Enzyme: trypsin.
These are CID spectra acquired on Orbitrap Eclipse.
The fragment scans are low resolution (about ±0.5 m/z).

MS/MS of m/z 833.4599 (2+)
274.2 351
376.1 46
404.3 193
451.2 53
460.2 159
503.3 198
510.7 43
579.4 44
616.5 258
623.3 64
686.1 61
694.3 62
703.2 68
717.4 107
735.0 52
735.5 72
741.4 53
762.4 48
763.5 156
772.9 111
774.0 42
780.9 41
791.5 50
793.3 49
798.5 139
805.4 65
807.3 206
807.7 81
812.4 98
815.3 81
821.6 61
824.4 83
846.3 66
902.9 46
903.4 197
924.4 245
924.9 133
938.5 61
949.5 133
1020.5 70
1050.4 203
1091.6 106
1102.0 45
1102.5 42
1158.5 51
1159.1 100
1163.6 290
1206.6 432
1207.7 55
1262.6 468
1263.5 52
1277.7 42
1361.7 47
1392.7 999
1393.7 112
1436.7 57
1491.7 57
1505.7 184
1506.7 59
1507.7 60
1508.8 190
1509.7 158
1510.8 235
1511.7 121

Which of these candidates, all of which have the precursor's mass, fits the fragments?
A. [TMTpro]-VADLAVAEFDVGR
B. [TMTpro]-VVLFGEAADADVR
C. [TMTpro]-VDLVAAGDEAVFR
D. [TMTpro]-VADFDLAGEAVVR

Answer: B, [TMTpro]-VVLFGEAADADVR.

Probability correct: 99%
Identified fragments:
- 274.2: y2
- 460.2: y4
- 717.4: y7
- 846.3: y8
- 903.4: y9
- 1050.4: y10
- 1163.6: y11
- 1262.6: y12
- 404.3: b1
- 503.3: b2
- 616.5: b3
- 763.5: b4
- 949.5: b6
- 1020.5: b7
- 1091.6: b8
- 1206.6: b9
- 1277.7: b10
- 1392.7: b11
- 1491.7: b12
- 376.1: a1
- 735.5: a4
- 824.4: prec-H2O++
- 1207.7: b9 M+1
- 1263.5: y12 M+1
- 1393.7: b11 M+1